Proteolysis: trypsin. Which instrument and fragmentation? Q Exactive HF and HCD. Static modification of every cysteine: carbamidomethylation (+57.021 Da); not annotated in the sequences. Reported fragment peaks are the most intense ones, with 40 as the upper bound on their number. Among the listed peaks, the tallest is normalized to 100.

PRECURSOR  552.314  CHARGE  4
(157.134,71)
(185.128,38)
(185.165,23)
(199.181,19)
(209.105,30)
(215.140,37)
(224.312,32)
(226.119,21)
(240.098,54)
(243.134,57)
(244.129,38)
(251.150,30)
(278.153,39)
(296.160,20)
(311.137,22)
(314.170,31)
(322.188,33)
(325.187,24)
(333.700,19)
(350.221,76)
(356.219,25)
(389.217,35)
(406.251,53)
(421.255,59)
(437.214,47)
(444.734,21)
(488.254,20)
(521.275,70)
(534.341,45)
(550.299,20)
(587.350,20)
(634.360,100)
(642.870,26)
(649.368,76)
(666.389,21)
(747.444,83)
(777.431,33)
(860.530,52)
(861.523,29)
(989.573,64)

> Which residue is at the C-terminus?
K, lysine.

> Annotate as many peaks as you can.
278.153,y2
406.251,y3
521.275,y4
634.360,y5
747.444,y6
860.530,y7
989.573,y8
587.350,y10++
350.221,b3
421.255,b4
534.341,b5
649.368,b6
325.187,b6++
777.431,b7
389.217,b7++
642.870,y11-NH3++
444.734,b8-NH3++
185.165,a2
157.134,internal AL-CO
185.128,internal AL
209.105,internal HA
215.140,internal IE-CO
243.134,internal IE
244.129,internal DK
251.150,internal LH
296.160,internal AIE-H2O
314.170,internal AIE
322.188,internal LHA
356.219,internal IEL
437.214,internal HALD
488.254,internal LDKM

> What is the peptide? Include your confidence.
VLHALDQQQAIELLLDKMK [very strong]

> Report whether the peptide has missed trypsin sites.
1 (after K17).